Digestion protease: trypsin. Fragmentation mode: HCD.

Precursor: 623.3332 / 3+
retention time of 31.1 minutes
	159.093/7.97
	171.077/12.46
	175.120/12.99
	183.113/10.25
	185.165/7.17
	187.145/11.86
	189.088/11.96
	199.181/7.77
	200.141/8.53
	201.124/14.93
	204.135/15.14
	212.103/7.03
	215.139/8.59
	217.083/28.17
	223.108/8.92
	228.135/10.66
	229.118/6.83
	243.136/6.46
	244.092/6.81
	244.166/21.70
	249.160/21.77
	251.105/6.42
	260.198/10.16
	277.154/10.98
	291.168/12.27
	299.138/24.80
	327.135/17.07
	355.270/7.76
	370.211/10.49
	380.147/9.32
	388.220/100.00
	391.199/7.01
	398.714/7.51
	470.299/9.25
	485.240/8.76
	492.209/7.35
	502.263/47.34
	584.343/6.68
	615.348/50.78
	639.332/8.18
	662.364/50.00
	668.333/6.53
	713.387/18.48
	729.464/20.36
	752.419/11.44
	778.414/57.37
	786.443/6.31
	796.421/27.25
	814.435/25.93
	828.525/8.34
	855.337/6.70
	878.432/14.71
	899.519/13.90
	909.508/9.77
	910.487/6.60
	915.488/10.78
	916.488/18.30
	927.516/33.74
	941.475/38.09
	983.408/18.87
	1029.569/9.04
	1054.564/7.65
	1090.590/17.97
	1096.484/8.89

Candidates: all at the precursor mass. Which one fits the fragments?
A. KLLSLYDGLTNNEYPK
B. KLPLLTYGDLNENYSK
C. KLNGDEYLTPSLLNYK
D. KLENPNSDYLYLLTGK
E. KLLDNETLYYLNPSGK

The peptide is KLLDNETLYYLNPSGK (E).

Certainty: 0.99
Identified fragments: 187.145 (internal TL-CO) | 200.141 (internal LN-CO) | 201.124 (internal LD-CO) | 204.135 (y2) | 212.103 (internal NP) | 215.139 (internal TL) | 228.135 (internal LN) | 229.118 (internal LD) | 244.092 (internal NE) | 249.160 (internal LY-CO) | 277.154 (internal LY) | 291.168 (y3) | 299.138 (internal NPS) | 327.135 (internal YY) | 355.270 (b3) | 370.211 (y4-H2O) | 388.220 (y4) | 391.199 (internal YLN) | 398.714 (b7-H2O(2+)) | 470.299 (b4) | 485.240 (y5-NH3) | 502.263 (y5) | 584.343 (b5) | 615.348 (y6) | 713.387 (b6) | 778.414 (y7) | 786.443 (a7) | 796.421 (b7-H2O) | 814.435 (b7) | 899.519 (a8) | 909.508 (b8-H2O) | 910.487 (b8-NH3) | 927.516 (b8) | 941.475 (y8) | 1054.564 (y9) | 1090.590 (b9)